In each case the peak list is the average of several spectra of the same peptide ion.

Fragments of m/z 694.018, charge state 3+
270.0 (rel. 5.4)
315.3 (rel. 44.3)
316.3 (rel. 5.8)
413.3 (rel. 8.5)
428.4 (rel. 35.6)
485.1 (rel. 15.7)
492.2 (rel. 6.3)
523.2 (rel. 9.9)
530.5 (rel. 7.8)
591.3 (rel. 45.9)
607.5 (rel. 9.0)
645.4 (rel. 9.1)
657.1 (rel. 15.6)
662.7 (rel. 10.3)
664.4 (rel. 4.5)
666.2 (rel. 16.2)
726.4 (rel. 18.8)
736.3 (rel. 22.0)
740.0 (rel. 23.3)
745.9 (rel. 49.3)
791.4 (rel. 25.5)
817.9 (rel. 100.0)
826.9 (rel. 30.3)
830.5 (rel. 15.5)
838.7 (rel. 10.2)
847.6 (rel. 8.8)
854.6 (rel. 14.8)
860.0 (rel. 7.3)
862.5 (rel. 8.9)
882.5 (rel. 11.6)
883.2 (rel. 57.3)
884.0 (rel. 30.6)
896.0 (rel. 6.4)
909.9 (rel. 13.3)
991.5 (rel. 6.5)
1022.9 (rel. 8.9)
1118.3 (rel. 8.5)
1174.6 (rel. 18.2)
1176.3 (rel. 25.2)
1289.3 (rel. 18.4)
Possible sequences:
  INAWNDGFEELLSYIPAK (fairly high)
PTMs: none
Calculated mass: 2079.0313 Da
Share of listed intensity explained: 56%
Bond coverage: 6 of 17
Residues whose order the peaks leave open: I1-W4, N5-E10, L12-S13, P16-K18
Peak labels:
315.3,y3
428.4,y4
485.1,b4
591.3,y5
645.4,b11^2
736.3,b13-H2O^2
791.4,y7
817.9,b14-H2O^2
826.9,b14^2
882.5,y15-H2O^2
883.2,b15^2
1176.3,b10
1289.3,b11

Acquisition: The sample is from Schizosaccharomyces pombe. Which fragmentation method? CID. Fragments were measured at unit resolution, so match them within 0.5 m/z.